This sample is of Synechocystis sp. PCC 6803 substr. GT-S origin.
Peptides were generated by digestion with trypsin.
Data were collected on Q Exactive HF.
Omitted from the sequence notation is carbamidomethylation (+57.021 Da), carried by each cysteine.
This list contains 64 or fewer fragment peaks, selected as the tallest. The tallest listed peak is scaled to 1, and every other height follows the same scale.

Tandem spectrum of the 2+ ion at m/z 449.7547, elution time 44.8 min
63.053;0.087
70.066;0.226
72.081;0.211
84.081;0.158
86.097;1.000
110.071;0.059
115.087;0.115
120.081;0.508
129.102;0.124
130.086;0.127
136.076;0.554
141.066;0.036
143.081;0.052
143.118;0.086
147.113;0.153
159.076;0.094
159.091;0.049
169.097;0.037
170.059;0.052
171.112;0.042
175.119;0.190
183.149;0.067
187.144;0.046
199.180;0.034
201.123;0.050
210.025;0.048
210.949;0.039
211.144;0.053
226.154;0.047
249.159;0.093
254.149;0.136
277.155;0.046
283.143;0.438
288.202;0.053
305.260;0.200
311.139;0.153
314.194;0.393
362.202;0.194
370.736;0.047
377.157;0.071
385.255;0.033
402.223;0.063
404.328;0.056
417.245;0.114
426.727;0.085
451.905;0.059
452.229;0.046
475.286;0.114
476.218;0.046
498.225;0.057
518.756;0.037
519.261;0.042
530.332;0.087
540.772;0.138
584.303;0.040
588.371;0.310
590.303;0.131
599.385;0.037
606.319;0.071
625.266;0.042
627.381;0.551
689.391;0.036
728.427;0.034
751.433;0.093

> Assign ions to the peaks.
y(1) = 147.113, y(3) = 362.202, y(4) = 475.286, y(5) = 588.371, y(6) = 751.433, b(2) = 311.139, y(1)-H2O = 129.102, y(1)-NH3 = 130.086, a(2) = 283.143, int IS = 201.123, int YL-CO = 249.159, int YL = 277.155, Imm-K-NH3 = 84.081, Imm-L/I = 86.097, Imm-F = 120.081, Imm-Y = 136.076

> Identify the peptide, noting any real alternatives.
FYLISQK
How sure: high, 99%
Other candidates: nothing close

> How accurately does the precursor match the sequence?
Using the theoretical m/z of 449.7553, one obtains an error of -1.3 ppm.

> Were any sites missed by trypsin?
Zero.

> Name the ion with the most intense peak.
m/z 86.097, ion Imm-L/I, the immonium ion of leucine or isoleucine.